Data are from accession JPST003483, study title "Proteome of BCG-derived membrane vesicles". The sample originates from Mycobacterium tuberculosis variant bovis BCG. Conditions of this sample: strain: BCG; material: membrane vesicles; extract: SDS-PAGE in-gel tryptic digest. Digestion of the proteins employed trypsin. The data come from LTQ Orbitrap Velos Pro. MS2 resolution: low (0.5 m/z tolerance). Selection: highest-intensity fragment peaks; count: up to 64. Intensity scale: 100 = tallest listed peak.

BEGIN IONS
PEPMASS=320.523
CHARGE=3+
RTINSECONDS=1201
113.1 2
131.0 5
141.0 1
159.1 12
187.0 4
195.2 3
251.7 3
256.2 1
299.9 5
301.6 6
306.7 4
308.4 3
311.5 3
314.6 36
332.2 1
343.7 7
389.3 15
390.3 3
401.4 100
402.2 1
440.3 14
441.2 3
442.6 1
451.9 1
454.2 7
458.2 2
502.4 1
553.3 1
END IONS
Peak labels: a2 (131.0); b2 (159.1); y4++ (195.2); y5++ (251.7); y6++ (308.4); y4 (389.3); y4 13C (390.3); y8++ (401.4); b5-H2O (440.3); b5-H2O 13C (441.2); b5 (458.2)
Candidate peptides:
1) GTDALIGGKK	near certain
Elemental formula: C41H74N12O14
Calculated monoisotopic mass: 958.5447 Da
Bond coverage: 4 of 9
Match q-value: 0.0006
Source protein: Adenosylhomocysteinase (ahcY, P9WGV3)
Protein's organism: Mycobacterium tuberculosis
Neutral mass: 958.547 Da
Stretches of unproven order: G1-T2, D3-A4, G7-K10